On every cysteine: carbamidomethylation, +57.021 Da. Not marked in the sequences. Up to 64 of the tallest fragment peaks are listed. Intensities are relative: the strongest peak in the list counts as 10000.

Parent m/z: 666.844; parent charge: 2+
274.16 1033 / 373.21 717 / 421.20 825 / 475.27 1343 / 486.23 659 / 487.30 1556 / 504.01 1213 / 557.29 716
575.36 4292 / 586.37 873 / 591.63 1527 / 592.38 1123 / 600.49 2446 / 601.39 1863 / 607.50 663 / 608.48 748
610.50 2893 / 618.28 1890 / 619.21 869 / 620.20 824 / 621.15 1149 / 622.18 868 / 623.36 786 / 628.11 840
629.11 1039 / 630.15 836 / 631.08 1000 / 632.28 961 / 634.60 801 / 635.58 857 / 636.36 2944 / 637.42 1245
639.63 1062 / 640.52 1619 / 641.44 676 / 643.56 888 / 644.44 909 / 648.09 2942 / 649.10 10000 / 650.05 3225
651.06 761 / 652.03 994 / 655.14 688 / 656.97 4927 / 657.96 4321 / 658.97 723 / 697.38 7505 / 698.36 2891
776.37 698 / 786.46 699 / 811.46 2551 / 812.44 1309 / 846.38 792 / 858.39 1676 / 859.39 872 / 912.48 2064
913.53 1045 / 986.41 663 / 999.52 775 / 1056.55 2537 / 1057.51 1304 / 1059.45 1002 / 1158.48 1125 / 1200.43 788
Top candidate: [Acetyl]-AYGSTNPINVVR (prob. 85%)
PTMs: acetylation on the N-terminus
Share of listed intensity explained: 38%
Bonds covered: 11 of 11
Neutral mass: 1331.673 Da
Order not fixed by the main ion series: none
Peak identities: y2 (274.16) | y3 (373.21) | b4 (421.20) | y4 (487.30) | y5 (600.49) | y11++ (610.50) | b6-H2O (618.28) | b6 (636.36) | b6 isotope (637.42) | y6 (697.38) | y6 isotope (698.36) | y7 (811.46) | y7 isotope (812.44) | b8 (846.38) | y8 (912.48) | y8 isotope (913.53) | y9 (999.52) | y10 (1056.55) | y10 isotope (1057.51) | b10 (1059.45) | b11 (1158.48)

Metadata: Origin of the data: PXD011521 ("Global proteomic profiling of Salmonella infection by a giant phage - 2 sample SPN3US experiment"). Proteolysis was carried out with trypsin. The experiment used LTQ Orbitrap Velos as its mass spectrometer. MS2 resolution: low (0.5 m/z tolerance).